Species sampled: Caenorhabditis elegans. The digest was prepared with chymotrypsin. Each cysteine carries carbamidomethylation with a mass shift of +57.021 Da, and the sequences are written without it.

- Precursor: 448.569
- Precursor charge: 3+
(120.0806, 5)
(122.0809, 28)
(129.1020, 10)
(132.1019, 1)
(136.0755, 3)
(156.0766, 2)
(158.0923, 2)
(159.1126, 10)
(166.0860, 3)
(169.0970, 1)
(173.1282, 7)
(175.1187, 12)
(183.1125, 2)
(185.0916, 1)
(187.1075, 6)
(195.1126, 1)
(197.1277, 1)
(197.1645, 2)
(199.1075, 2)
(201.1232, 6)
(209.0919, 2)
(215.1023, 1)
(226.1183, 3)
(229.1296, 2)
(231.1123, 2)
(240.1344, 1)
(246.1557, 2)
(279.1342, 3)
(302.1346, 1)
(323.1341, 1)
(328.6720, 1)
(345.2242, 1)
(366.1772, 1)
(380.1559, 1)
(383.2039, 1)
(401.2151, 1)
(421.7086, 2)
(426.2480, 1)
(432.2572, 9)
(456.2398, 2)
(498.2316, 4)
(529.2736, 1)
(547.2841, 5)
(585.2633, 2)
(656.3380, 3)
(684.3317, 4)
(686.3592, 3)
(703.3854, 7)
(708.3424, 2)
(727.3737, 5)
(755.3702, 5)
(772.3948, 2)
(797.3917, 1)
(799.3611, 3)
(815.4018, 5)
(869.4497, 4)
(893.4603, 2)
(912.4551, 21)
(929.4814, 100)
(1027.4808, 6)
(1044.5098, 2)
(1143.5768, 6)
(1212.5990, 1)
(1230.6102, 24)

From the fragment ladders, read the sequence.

The precursor m/z of 448.569 at charge 3+ translates to a neutral mass of 1342.685 Da.

y series, C-terminal end first, starting from the mass of water plus a proton (19.018):
y1 175.1187: +156.1009 = R
y2 246.1557: +71.0370 = A
y3 345.2242: +99.0685 = V
y4 432.2572: +87.0330 = S
y5 547.2841: +115.0269 = D
y6 703.3854: +156.1013 = R
y8 929.4814: +226.0960 = tentatively E + P, order unknown
y9 1044.5098: +115.0284 = D
y10 1143.5768: +99.0670 = V
y11 1230.6102: +87.0334 = S
The last y ion falls 113.08 short of MH+, which corresponds to L/I

That gives LSVD[226.0960]RDSVAR; these steps do not settle the rest. Any L could be I.

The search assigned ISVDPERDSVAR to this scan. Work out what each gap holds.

PE accounts for the 226.0960 gap (calc. 226.095).
Calculated mass 1342.684 Da; observed 1342.685 Da.

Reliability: 0.99
Fragment annotation: 175.1187 [y1 +R]; 246.1557 [y2 +A]; 345.2242 [y3 +V]; 432.2572 [y4 +S]; 547.2841 [y5 +D]; 703.3854 [y6 +R]; 929.4814 [y8 +PE]; 1044.5098 [y9 +D]; 1143.5768 [y10 +V]; 1230.6102 [y11 +S]; 201.1232 [b2 +IS]; 158.0923 [y1-17]; 229.1296 [y2-17]; 529.2736 [y5-18]; 686.3592 [y6-17]; 815.4018 [y7-17]; 456.2398 [y8-18^2]; 1027.4808 [y9-17]; 1212.5990 [y11-18]; 183.1125 [b2-18]; 173.1282 [a2]; 159.1126 [SV-28 internal]; 169.0970 [SV-18 internal]; 187.1075 [SV internal]; 215.1023 [VD internal]; 302.1346 [SVD internal]; 383.2039 [PER internal]; 498.2316 [DPER internal]; 585.2633 [PERDS internal]; 684.3317 [PERDSV internal]